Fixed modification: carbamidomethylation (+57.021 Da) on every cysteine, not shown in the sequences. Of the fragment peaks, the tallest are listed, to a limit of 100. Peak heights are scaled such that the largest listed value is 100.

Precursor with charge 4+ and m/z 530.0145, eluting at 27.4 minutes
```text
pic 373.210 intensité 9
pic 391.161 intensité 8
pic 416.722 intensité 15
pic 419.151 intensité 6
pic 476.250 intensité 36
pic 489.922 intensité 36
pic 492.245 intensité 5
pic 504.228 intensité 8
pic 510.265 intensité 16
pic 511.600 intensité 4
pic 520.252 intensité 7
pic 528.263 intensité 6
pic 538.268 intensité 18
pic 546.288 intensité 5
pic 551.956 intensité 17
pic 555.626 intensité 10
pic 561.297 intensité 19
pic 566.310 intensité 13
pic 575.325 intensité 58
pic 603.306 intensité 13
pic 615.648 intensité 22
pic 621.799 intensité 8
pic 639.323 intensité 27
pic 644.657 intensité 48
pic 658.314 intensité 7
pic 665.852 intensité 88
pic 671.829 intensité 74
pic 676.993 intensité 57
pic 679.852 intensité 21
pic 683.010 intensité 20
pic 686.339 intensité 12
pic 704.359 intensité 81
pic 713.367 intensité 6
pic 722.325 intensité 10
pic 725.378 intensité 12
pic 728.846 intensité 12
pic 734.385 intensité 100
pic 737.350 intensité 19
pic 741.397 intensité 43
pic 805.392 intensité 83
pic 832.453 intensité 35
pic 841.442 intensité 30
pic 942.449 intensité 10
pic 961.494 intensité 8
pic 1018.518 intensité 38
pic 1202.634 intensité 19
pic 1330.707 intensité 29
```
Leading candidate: ANSYS(fo)VHGAALGEKEVEATR
Confidence: uncertain, 55%
Close rivals: ANS(fo)YSVHGAALGEKEVEATR (outside chance, 20%); (fo)-ANSYSVHGAALGEKEVEATR (outside chance, 10%)
Explained peaks for the leading candidate: 416.722 y7++ | 419.151 b4-NH3 | 476.250 y4 | 489.922 y14+++ | 561.297 y16+++ | 566.310 y10++ | 575.325 y5 | 615.648 y17+++ | 644.657 y18+++ | 665.852 y13++ | 686.339 y6-H2O | 704.359 y6 | 725.378 y14-H2O++ | 734.385 y14++ | 832.453 y7 | 841.442 y16++ | 961.494 y8 | 1018.518 y9 | 1202.634 y11 | 1330.707 y13

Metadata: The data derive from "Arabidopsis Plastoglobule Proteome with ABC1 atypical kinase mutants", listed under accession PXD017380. The material is from Arabidopsis thaliana. The digest was prepared with trypsin. MS/MS acquired on Q Exactive.